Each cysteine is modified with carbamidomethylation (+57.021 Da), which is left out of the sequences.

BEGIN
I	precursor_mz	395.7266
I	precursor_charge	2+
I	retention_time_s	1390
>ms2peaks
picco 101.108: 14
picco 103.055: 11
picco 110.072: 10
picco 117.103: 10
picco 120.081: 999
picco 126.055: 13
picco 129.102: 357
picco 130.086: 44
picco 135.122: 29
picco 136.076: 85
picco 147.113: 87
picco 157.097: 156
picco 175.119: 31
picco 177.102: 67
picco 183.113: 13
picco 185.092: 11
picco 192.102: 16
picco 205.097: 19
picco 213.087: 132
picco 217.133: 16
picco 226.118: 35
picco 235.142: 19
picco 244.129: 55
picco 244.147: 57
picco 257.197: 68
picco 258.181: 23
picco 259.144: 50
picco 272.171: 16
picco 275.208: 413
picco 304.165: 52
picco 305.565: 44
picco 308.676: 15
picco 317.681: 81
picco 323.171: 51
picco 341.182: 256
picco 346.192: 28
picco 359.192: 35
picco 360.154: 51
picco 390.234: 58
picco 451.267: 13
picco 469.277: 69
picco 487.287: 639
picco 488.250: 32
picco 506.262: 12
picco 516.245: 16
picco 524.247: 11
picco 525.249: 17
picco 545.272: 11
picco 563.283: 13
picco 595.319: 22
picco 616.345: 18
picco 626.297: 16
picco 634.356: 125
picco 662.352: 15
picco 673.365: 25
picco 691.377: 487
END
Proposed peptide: VGFPDKK
Conf.: confident, 99%
Modifications: none
Molecular formula: C37H59N9O10
Error: +0.2 ppm
Backbone bonds with an ion: 6 of 6
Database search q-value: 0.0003
Protein: Hyaluronan and proteoglycan link protein 1 (Hapln1, Q9QUP5)
Residues: 337-343
Taxon: Mus musculus
Observed mass: 789.439 Da
Stretches of unproven order: none
Assignments:
F immonium	120.081
y4	487.287
y6	691.377
y2	275.208
a2	129.102
int PDK	341.182
b2	157.097
int PD	213.087
y5	634.356
y1	147.113
y5++	317.681
y4-H2O	469.277
y2-H2O	257.197
int GF-CO	177.102
y3	390.234
y4++	244.147
int DK	244.129
b3	304.165
int FPD	360.154
y1-NH3	130.086
a5	488.250
y6++	346.192
y6-H2O	673.365
y2-NH3	258.181
int GF	205.097
y4-H2O++	235.142
y5-H2O	616.345
b5	516.245
y5-H2O++	308.676
K immonium	101.108
int PD-CO	185.092

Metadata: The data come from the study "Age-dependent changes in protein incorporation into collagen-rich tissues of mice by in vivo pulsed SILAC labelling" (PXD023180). The sample was obtained from Mus musculus. Recorded for this sample: treatment: pulsed SILAC heavy lysine diet. Cleaved with trypsin. Fragmentation used: HCD.